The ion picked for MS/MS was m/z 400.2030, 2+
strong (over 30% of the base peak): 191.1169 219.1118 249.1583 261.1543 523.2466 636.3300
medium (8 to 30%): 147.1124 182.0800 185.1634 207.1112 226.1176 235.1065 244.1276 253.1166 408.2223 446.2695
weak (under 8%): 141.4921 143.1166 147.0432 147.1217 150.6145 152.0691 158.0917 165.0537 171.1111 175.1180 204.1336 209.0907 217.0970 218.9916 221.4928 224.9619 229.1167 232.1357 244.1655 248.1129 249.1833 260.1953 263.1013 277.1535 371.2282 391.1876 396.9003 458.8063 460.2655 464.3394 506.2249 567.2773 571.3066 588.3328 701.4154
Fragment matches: 147.11 y1+, 204.13 y2+, 229.12 ID internal, 235.11 DF-CO internal, 244.13 y3-NH3+, 249.16 a2+, 261.15 y3+, 263.10 DF internal, 277.15 b2+, 408.22 y4+, 506.22 y5-NH3+, 523.25 y5+, 636.33 y6+
ID: YIDFGGK
Chance of being right: 50%
Also possible: YLDFGGK, probability 50%
The I/L forms fit the peaks equally well.

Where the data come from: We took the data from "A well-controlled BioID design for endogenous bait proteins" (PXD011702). The specimen is from Homo sapiens. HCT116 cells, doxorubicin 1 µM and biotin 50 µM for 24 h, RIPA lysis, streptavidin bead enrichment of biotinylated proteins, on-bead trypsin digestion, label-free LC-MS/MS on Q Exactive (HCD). Sample details: strain: HCT116; material: cells; treatment: doxorubicin and biotin; dose: doxorubicin 1 µM; biotin 50 µM; time: 24 h; medium: McCoy's 5A with dialyzed FBS; extract: streptavidin enrichment of biotinylated proteins. Enzymatic digestion was performed using trypsin. The measurements were made on Q Exactive. The software merged each recognised isotope cluster into one peak at charge 1.